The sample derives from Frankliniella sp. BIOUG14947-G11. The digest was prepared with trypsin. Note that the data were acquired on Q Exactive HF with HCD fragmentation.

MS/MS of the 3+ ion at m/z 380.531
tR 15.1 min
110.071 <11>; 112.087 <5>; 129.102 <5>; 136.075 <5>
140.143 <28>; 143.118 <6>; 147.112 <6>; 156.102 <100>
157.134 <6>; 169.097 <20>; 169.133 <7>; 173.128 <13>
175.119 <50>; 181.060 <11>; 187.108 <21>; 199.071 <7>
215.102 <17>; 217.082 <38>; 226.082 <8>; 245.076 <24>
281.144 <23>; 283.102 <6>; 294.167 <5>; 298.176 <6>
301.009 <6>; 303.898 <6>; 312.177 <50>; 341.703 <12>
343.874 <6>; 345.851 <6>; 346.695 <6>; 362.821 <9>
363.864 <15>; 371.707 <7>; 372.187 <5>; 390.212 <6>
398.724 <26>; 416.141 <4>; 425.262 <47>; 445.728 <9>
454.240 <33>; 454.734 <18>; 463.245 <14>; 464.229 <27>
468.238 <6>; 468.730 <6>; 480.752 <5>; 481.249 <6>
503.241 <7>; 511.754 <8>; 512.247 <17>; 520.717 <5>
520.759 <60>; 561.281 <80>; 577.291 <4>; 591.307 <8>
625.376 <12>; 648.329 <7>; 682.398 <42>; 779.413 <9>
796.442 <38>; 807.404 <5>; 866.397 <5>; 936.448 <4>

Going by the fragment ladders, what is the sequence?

With m/z 380.531 and charge 3+, the precursor has a neutral mass of 1138.571 Da.

Reading the y ions from the C-terminus, with water plus a proton (19.018) as the start:
y1 175.119: +156.101 = R
y2 312.177: +137.058 = H
y3 425.262: +113.085 = L/I
y 625.376: +200.114 = a gap consistent with L/I + S, or T + V
y 682.398: +57.022 = G
y 796.442: +114.044 = N
Last y ion to whole peptide (MH+): 343.14 = an unassigned stretch

Putting the steps together: {343.14}NG{200.114}LHR. This is not a full sequence. Any L could be I.

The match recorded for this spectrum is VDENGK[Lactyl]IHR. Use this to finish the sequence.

Gap 343.14 -> VDE (343.138)
Gap 200.114 -> K[Lactyl] (200.116)
The peptide's calculated mass is 1138.573 Da.

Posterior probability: 90%
Peak labels: 175.119 = y1 | 312.177 = y2 | 425.262 = y3 | 625.376 = y4 | 682.398 = y5 | 341.703 = y5^2+ | 796.442 = y6 | 398.724 = y6^2+ | 463.245 = y7^2+ | 520.759 = y8^2+ | 215.102 = b2 | 294.167 = y2-H2O | 779.413 = y6-NH3 | 390.212 = y6-NH3^2+ | 454.240 = y7-H2O^2+ | 454.734 = y7-NH3^2+ | 511.754 = y8-H2O^2+ | 512.247 = y8-NH3^2+ | 187.108 = a2 | 217.082 = int DE-CO | 245.076 = int DE | 372.187 = int NGK[Lactyl] | 416.141 = int DENG | 110.071 = immonium H | 112.087 = immonium R-NH3